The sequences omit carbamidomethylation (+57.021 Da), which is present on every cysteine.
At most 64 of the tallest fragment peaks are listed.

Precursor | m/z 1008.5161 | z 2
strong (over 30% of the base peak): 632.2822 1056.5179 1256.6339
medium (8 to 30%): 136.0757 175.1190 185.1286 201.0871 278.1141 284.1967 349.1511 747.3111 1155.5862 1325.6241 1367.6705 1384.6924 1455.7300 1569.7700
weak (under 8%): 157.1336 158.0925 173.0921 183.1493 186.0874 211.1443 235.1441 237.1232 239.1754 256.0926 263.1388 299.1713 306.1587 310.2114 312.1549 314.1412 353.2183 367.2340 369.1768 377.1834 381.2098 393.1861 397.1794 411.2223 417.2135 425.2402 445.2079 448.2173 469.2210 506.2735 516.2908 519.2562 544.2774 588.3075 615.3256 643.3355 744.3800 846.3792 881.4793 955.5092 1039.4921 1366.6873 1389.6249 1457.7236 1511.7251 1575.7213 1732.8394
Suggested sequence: LAVYNAQTVPLVDYYMR (prob. 0.99)
Modifications: none
Chemical formula: C93H142N22O26S
Calculated mass: 2015.0186 Da
Error: -0.5 ppm
Share of listed intensity explained: 78%
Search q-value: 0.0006
Source protein: Adenylate kinase (LOC118272363, A0A2H1WLV9)
Order not shown by the fragments: L1-A2, P10-L11
Annotated peaks: {"y1": 175.12, "y2": 306.16, "y3": 469.22, "y4": 632.28, "y5": 747.31, "y6": 846.38, "y8": 1056.52, "y9": 1155.59, "y10": 1256.63, "y11": 1384.69, "y12": 1455.73, "y13": 1569.77, "y14": 1732.84, "b2": 185.13, "b3": 284.20, "y1-NH3": 158.09, "y8-NH3": 1039.49, "y11-H2O": 1366.69, "y11-NH3": 1367.67, "b5-NH3": 544.28, "a2": 157.13, "internal PL-CO": 183.15, "internal NA": 186.09, "internal PL": 211.14, "internal VY-CO": 235.14, "internal VY": 263.14, "internal YN": 278.11, "internal VPL": 310.21, "internal YNA": 349.15, "internal VYN": 377.18, "internal PLVD": 425.24, "internal AVYN": 448.22, "imm. Y": 136.08}

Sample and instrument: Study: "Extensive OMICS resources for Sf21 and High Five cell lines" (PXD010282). Organisms in this study: Spodoptera frugiperda and Trichoplusia ni. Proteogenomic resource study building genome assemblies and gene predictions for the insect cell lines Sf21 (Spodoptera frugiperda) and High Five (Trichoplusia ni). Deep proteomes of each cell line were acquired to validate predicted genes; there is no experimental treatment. Sample conditions: strain: Sf21; material: cells; extract: tryptic peptides, high pH reversed-phase prefractionated; method: MaxQuant Andromeda peak list, HCD FTMS. Digestion protease: trypsin. The peak lists were processed by MaxQuant, which moves fragments of known charge to their 1+ m/z.